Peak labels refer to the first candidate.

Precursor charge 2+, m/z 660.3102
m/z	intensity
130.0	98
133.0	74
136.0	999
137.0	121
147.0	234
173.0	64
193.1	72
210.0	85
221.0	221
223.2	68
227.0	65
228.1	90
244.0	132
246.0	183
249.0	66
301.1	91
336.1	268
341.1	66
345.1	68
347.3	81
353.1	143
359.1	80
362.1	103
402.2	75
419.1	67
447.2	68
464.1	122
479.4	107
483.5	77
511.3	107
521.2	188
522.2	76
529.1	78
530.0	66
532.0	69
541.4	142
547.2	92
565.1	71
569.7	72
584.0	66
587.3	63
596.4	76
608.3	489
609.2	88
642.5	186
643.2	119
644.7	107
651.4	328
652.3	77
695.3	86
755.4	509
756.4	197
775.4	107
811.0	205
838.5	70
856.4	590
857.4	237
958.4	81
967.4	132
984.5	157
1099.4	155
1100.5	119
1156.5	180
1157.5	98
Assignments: 130.0 y1-NH3; 147.0 y1; 193.1 a2; 221.0 b2; 228.1 y2-H2O; 246.0 y2; 336.1 b3; 347.3 y3; 447.2 b4-NH3; 464.1 b4; 521.2 y5; 522.2 y5 isotope; 541.4 y10-H2O++; 547.2 b5-H2O; 565.1 b5; 569.7 y11-H2O++; 608.3 y6; 609.2 y6 isotope; 651.4 precursor-H2O++; 755.4 y7; 756.4 y7 isotope; 838.5 y8-H2O; 856.4 y8; 857.4 y8 isotope; 967.4 y9-NH3; 984.5 y9; 1099.4 y10; 1100.5 y10 isotope; 1156.5 y11; 1157.5 y11 isotope
Best candidate: YGDQTFSSSTVK - 0.99
Theoretical neutral mass: 1318.6041 Da
Precursor error: +1.3 ppm
Bonds covered: 10 of 11
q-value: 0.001
Protein match: Plasma membrane ATPase 1 (PMA1, P05030)
Location: 241-252
Neutral mass: 1318.606 Da
Cleavage: one end was not made by the enzyme

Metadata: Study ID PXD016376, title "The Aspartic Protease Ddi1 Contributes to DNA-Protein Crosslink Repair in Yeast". The biological material was derived from Saccharomyces cerevisiae. Sample conditions: material: chromatin fraction. Proteolytic enzyme: trypsin. Fragmentation by HCD; spectra measured on Orbitrap Fusion. The fragment scans are low resolution (about ±0.5 m/z).